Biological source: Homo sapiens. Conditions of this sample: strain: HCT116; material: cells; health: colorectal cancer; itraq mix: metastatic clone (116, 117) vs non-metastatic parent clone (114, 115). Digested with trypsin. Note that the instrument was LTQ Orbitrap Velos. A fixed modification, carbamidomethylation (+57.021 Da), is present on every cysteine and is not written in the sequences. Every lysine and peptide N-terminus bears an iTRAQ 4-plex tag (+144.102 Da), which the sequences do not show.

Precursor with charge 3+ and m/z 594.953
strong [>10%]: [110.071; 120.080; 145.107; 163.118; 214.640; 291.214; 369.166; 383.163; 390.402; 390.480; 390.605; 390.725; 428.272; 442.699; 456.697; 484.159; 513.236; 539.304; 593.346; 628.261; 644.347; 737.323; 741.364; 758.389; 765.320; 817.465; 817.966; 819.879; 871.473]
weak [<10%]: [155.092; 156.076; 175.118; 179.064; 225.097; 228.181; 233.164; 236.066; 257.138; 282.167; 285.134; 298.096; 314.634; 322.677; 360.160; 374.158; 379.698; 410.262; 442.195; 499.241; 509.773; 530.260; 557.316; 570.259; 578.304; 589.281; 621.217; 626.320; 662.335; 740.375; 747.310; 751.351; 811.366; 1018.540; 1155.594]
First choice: HCADHFLNSEHK (99%)
Chemical formula: C71[13C]6H115N23[15N]2O22S; Theoretical neutral mass: 1781.8511 Da; Share of listed intensity explained: 67%; Bond coverage: 11 of 11; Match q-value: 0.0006; Species: Homo sapiens; Residues the ladder does not order: none
Fragment annotation: imm H 110.071, imm F 120.080, cleaved tag 145.107, y(2)++ 214.640, int HF-CO 257.138, b(1) 282.167, int HF 285.134, y(1) 291.214, b(4)++ 314.634, y(4)++ 322.677, b(5)-H2O++ 374.158, y(5)++ 379.698, b(5)++ 383.163, y(2)-H2O 410.262, y(2) 428.272, b(2) 442.195, b(6)++ 456.697, int CADH 484.159, y(7)++ 509.773, b(3) 513.236, y(3)-H2O 539.304, y(3) 557.316, b(8)++ 570.259, y(8)++ 578.304, precursor-NH3+++ 589.281, b(4) 628.261, y(4) 644.347, y(10)-H2O++ 662.335, a(5) 737.323, y(5)-H2O 740.375, y(5)-NH3 741.364, b(5)-H2O 747.310, y(11)++ 751.351, y(5) 758.389, b(5) 765.320, y(6) 871.473, y(7) 1018.540, y(8) 1155.594